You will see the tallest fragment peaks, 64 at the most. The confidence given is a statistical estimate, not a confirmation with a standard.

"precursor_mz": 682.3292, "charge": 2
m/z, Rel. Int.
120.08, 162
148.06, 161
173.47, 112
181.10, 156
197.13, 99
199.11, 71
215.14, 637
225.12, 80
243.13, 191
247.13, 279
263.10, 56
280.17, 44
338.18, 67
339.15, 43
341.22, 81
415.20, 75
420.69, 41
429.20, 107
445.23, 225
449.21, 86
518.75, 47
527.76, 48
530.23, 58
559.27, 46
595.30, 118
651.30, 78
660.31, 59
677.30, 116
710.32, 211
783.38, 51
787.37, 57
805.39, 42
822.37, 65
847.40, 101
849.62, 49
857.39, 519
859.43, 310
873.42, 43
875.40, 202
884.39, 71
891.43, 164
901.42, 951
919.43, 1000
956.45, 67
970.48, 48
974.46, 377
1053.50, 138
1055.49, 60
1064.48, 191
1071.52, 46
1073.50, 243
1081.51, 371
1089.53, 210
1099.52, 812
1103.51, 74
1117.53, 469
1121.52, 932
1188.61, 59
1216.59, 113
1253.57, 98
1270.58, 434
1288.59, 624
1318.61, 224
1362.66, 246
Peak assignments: 919.43 b8 | 901.42 b8-H2O | 1121.52 y10 | 1099.52 b10-H2O | 215.14 a2 | 1117.53 b10 | 974.46 y9 | 859.43 y8 | 247.13 y2 | 445.23 y4 | 1089.53 a10 | 243.13 b2 | 891.43 a8 | 120.08 imm. F | 148.06 y1 | 181.10 internal-PT-H2O | 1216.59 b11 | 225.12 b2-H2O | 415.20 internal-SRGN | 1103.51 y10-H2O | 199.11 internal-PT | 956.45 y9-H2O | 1188.61 a11 | 787.37 b7-H2O | 263.10 internal-FD | 805.39 b7
Peptide call: EIFDSRGNPTVE
How sure: secure
Mods: none
Molecular formula: C58H90N16O22
Precursor error: +1.7 ppm
Share of listed intensity explained: 59%
Bond coverage: 7 of 11
Protein: Alpha-enolase (ENO1, P06733)
Taxon: Homo sapiens
Observed mass: 1362.644 Da
Order not fixed by the main ion series: E1-I2, S5-G7, P9-T10

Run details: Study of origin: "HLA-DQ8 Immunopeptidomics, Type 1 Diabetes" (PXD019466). This sample is of Homo sapiens origin. Conditions of this sample: material: B lymphoblastoid cells (EBV-transformed), HLA-DQ8 immunopurified peptides; extract: anti-HLA-DQ immunoaffinity, acid elution. Keep in mind that nobody digested this sample with a protease before measuring it. Instrument: Orbitrap Fusion.